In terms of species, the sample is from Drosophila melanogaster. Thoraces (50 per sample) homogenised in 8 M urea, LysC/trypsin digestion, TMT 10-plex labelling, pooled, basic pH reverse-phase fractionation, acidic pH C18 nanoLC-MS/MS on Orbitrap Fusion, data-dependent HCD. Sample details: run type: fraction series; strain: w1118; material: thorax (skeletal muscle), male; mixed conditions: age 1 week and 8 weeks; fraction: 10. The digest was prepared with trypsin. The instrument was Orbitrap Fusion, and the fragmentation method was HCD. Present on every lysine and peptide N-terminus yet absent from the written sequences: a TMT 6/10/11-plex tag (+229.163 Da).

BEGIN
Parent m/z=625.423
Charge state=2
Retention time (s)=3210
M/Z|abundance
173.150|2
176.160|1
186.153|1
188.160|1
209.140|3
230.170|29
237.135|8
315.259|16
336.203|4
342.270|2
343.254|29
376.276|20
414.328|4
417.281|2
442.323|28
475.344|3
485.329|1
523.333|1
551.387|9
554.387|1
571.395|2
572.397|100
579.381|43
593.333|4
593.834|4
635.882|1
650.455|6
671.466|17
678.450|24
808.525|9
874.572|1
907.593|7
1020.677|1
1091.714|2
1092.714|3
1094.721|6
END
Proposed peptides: {"IVHVPVK": 0.99}
Chemical formula: C54[13C]8H106N12[15N]2O12
Theoretical neutral mass: 1248.8324 Da
Bond coverage: 6 of 6
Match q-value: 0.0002
Protein: RH04334p (Vajk2, Q8SZM2)
Stretches of unproven order: none
Peak identities: 209.140 = internal VH-CO | 230.170 = whole tag | 237.135 = internal VH | 315.259 = a1+ | 336.203 = internal VHV | 343.254 = b1+ | 376.276 = y1+ | 414.328 = a2+ | 442.323 = b2+ | 475.344 = y2+ | 551.387 = a3+ | 554.387 = y3-H2O+ | 572.397 = y3+ | 579.381 = b3+ | 650.455 = a4+ | 671.466 = y4+ | 678.450 = b4+ | 808.525 = y5+ | 874.572 = b6+ | 907.593 = y6+